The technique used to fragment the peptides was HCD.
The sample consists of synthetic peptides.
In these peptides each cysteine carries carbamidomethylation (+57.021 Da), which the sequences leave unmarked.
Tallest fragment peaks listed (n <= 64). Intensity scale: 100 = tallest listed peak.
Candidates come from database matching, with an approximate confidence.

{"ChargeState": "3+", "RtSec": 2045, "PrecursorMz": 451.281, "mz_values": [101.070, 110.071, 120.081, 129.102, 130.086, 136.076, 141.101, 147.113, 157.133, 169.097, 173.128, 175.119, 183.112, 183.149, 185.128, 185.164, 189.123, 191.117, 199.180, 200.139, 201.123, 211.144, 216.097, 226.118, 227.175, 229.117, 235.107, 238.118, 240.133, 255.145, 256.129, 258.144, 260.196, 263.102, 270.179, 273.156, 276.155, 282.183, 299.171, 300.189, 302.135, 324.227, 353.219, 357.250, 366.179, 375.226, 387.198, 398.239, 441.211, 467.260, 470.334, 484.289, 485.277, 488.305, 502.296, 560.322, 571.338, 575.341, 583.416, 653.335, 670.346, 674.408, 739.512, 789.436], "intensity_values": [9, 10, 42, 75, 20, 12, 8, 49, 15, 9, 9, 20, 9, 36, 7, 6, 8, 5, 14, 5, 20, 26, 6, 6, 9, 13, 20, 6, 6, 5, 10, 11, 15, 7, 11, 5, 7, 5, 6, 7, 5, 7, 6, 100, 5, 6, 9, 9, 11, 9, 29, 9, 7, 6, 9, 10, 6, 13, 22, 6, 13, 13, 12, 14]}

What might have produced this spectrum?
KTPASQGVILPIK
Match confidence: 99%

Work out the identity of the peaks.
101.070 → imm(Q)
129.102 → y(1)-H2O+
130.086 → y(1)-NH3+
147.113 → y(1)+
238.118 → internal-PAS-H2O
256.129 → internal-PAS
260.196 → y(2)+
270.179 → internal-GVI
324.227 → internal-ILP
357.250 → y(3)+
398.239 → b(4)+
441.211 → internal-PASQG
467.260 → b(5)-H2O+
470.334 → y(4)+
485.277 → b(5)+
583.416 → y(5)+
653.335 → b(7)-NH3+
670.346 → b(7)+
739.512 → y(7)+